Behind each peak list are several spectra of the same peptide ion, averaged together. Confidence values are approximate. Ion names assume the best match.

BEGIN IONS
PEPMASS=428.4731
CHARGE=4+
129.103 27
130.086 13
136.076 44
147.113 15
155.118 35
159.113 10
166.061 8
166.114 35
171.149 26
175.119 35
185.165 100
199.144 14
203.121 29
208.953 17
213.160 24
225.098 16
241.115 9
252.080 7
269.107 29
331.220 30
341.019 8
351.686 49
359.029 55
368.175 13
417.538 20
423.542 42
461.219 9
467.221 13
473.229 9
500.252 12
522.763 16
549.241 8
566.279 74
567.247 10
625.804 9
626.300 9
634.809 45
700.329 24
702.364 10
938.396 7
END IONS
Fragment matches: 185.165 a2, 566.279 y10 2+, 351.686 y6 2+, 634.809 y11 2+, 423.542 y11 3+, 166.114 y2 2+, 175.119 y1, 331.220 y2, 269.107 internal MH, 171.149 internal VV-CO, 700.329 y12 2+, 213.160 b2, 522.763 y9 2+, 225.098 internal HS, 199.144 internal VV, 467.221 y12 3+, 368.175 internal VMH, 702.364 y6, 626.300 y11-NH3 2+, 241.115 internal MH-CO, 625.804 y11-H2O 2+, 473.229 y8 2+
Peptide matches:
1) LVVMHSVQDGQADRR (confidence 99%)
Modified residues: none | Elemental formula: C70H119N25O23S | Theoretical neutral mass: 1709.8631 Da | Cleavages seen: 9 of 14

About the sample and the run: The sample is from Escherichia coli. Spectra were acquired by HCD fragmentation.